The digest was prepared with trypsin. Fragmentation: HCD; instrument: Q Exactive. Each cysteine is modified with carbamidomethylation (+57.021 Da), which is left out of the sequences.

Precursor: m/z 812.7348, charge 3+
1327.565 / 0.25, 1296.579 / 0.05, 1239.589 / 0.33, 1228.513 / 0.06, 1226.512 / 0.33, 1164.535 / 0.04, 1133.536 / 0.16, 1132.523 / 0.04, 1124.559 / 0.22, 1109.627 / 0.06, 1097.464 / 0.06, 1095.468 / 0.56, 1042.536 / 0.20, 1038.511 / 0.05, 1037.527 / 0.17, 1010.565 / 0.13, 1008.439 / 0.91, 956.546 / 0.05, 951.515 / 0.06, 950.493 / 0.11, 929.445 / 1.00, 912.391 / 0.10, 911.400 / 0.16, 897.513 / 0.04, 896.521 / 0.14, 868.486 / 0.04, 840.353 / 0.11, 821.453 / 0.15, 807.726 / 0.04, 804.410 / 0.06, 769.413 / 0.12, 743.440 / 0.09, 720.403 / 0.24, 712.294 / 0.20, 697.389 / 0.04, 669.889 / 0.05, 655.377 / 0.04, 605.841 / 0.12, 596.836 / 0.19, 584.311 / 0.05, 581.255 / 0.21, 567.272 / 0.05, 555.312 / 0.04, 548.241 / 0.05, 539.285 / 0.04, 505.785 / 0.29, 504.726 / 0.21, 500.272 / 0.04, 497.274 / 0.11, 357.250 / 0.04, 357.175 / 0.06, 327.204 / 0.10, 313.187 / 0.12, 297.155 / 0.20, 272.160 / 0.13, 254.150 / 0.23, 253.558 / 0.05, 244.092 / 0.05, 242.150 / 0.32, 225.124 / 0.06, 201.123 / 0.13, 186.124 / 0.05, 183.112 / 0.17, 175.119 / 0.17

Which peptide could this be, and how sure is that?
IQALKDAGVNVTMSPAQMGSMMR (firm, 99%)

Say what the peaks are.
y1 = 175.119, internal VT-H2O = 183.112, internal VT = 201.123, b2-NH3 = 225.124, b2 = 242.150, internal DAG = 244.092, internal PAQ = 297.155, b3 = 313.187, b10-NH3++ = 497.274, y9++ = 504.726, b10++ = 505.785, y10++ = 548.241, b11++ = 555.312, y5 = 581.255, b12-H2O++ = 596.836, b12++ = 605.841, y6 = 712.294, y7 = 840.353, b9 = 896.521, y8 = 911.400, y9 = 1008.439, b10 = 1010.565, y10 = 1095.468, b11 = 1109.627, y11 = 1226.512, y12 = 1327.565